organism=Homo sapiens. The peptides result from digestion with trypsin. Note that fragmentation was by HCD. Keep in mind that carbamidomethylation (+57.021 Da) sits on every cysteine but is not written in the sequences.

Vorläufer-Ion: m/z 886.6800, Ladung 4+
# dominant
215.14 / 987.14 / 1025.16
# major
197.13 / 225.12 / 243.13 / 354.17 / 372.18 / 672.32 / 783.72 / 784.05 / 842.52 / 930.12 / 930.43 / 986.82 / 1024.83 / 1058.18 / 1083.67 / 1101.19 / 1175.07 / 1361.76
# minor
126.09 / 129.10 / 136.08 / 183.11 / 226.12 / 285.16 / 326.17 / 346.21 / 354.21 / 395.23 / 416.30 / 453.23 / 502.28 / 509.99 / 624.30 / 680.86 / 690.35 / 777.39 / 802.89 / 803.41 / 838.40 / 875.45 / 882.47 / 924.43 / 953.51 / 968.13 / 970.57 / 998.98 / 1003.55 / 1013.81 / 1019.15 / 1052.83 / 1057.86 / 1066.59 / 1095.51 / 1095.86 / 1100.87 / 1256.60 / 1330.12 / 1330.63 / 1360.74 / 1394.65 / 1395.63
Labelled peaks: 416.30 = y3; 875.45 = y7; 1003.55 = y8; 502.28 = y8^2; 680.86 = y11^2; 802.89 = y13^2; 1175.07 = y19^2; 783.72 = y19^3; 1256.60 = y20^2; 1330.12 = y21^2; 1394.65 = y22^2; 930.12 = y22^3; 986.82 = y24^3; 1024.83 = y25^3; 1057.86 = y26^3; 1100.87 = y27^3; 243.13 = b2; 372.18 = b3; 225.12 = b2-H2O; 354.17 = b3-H2O; 453.23 = b4-H2O; 624.30 = b6-H2O; 215.14 = a2; 226.12 = int(PQ); 285.16 = int(NGI); 136.08 = imm. Y; 784.05 = y19^3 isotope; 1025.16 = y25^3 isotope; 1330.63 = y21^2 isotope
Proposed peptides:
- ELEVNGIEFYPQKEFDEDLEDKTENDKIR via the M+1 peak	90%
Mods: none
Elemental formula: C155H236N38O57
Calculated mass: 3541.6737 Da
Share of listed intensity explained: 54%
Protein match: Neuronal-specific septin-3 (SEPTIN3, Q9UH03)
Position in protein: 227-255
Taxon: Homo sapiens
Order taken from the database: E1-L2, G6-I7, P11-D16, E17-D18, L19-D21, T23-D26, K27-R29